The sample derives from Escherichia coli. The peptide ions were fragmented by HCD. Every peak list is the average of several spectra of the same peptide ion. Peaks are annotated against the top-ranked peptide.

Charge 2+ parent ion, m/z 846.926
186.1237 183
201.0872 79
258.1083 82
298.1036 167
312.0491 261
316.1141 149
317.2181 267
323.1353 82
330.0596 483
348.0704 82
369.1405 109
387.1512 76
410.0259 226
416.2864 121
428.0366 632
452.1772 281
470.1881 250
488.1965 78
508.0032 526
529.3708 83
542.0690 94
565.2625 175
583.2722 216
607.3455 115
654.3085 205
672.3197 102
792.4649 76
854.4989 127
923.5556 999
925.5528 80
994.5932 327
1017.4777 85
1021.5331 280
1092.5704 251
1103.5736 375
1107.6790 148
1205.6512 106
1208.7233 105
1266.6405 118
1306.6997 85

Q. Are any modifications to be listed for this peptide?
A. Yes, record phosphorylation on S9.

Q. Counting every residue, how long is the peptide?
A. Residues: 16.

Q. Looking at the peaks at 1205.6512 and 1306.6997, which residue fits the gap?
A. The step is 101.0485; threonine (T) has residue mass 101.0477 and matches it.

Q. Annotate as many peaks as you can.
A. int GK at 186.1237 | int EA at 201.0872 | int GEA at 258.1083 | b(3)-H2O at 298.1036 | b(3) at 316.1141 | y(3) at 317.2181 | b(4)-H2O at 369.1405 | b(4) at 387.1512 | y(4) at 416.2864 | b(5)-H2O at 470.1881 | b(5) at 488.1965 | y(5) at 529.3708 | b(6)-H2O at 583.2722 | b(7)-H2O at 654.3085 | b(7) at 672.3197 | y(9)-H3PO4 at 923.5556 | y(10)-H3PO4 at 994.5932 | y(9) at 1021.5331 | y(10) at 1092.5704 | y(11)-H3PO4 at 1107.6790 | y(11) at 1205.6512 | y(12)-H3PO4 at 1208.7233 | y(12) at 1306.6997

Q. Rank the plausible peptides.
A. EGEATLAPS[+79.9663]LDLVGKI (very strong, 99%)

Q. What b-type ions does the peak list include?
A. b3, b4, b5 and b7.

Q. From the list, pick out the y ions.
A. y3, y4, y5, y9, y10, y11 and y12.